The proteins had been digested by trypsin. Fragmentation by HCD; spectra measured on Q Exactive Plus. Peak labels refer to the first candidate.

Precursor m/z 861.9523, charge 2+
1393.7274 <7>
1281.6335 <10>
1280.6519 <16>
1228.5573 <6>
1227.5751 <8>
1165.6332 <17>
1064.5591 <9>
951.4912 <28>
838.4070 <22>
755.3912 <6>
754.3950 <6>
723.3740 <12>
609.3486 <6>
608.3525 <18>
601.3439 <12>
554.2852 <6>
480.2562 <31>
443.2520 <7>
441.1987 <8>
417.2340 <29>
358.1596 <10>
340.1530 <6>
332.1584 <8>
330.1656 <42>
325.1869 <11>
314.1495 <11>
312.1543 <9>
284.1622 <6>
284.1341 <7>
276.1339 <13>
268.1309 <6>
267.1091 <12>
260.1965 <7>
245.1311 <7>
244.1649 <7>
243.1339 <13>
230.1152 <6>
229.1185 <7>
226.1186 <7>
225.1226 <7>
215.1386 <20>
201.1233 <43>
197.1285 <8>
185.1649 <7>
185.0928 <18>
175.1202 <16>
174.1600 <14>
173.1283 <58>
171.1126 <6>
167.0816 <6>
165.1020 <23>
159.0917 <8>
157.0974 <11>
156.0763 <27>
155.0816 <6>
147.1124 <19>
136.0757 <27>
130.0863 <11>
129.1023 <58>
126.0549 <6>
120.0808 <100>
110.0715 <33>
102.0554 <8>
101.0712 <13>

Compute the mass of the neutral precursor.
That works out to 1721.890 Da: (m/z − 1.00728) × 2.

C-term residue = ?
That is histidine (H).

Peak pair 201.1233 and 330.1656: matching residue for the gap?
For a gap of 129.0423, the match is glutamate (E), with residue mass 129.0426.

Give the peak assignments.
101.0712 [immonium Q], 102.0554 [immonium E], 110.0715 [immonium H], 156.0763 [y1], 173.1283 [a2], 201.1233 [b2], 267.1091 [y2-NH3], 284.1341 [y2], 312.1543 [b3-H2O], 325.1869 [internal PVQ], 330.1656 [b3], 340.1530 [internal ELD-H2O], 358.1596 [internal ELD], 443.2520 [b4], 480.2562 [y4], 608.3525 [y5], 723.3740 [y6], 754.3950 [b7-H2O], 838.4070 [y7], 951.4912 [y8], 1064.5591 [y9], 1165.6332 [y10], 1280.6519 [y11], 1393.7274 [y12]

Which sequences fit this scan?
TVELDTLLDDKPVQH 0.99

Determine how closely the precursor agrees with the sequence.
Referenced to the computed m/z of 861.9491, the error is +3.8 ppm.

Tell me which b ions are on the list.
b2, b3 and b4.

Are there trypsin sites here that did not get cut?
Zero.